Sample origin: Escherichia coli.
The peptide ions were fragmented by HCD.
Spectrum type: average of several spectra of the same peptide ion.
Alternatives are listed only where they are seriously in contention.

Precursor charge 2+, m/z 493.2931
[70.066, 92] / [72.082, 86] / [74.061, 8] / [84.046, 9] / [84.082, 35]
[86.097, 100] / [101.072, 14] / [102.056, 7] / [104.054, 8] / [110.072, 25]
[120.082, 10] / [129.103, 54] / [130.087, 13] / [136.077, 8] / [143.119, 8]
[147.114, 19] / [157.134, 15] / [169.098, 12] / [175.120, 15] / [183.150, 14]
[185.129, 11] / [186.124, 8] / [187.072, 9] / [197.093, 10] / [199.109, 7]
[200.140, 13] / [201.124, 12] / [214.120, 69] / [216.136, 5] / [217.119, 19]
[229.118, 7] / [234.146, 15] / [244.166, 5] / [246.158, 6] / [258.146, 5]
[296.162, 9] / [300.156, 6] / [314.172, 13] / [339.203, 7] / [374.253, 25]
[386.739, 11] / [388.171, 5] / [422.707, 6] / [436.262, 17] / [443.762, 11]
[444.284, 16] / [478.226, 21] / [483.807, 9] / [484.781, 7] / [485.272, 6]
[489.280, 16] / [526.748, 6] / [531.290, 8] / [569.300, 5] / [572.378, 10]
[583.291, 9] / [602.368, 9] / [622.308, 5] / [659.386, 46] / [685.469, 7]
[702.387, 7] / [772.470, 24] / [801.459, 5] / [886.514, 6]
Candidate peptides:
1. VNLGIDARK 99%
Modified residues: none | Elemental formula: C42H76N14O13 | Bonds covered: 7 of 8 | Residues whose order the peaks leave open: A7-R8
Fragment assignments: V immonium 72.08, K-NH3 immonium 84.08, L/I immonium 86.10, y1-H2O 129.10, y1-NH3 130.09, y1 147.11, a2 186.12, int. DA 187.07, b2-NH3 197.09, int. ID-CO 201.12, b2 214.12, int. ID 229.12, int. IDA 300.16, y3 374.25, y7²⁺ 386.74, y8²⁺ 443.76, parent-NH3²⁺ 484.78, y4 489.28, y5 602.37, y6 659.39, y7 772.47, y8 886.51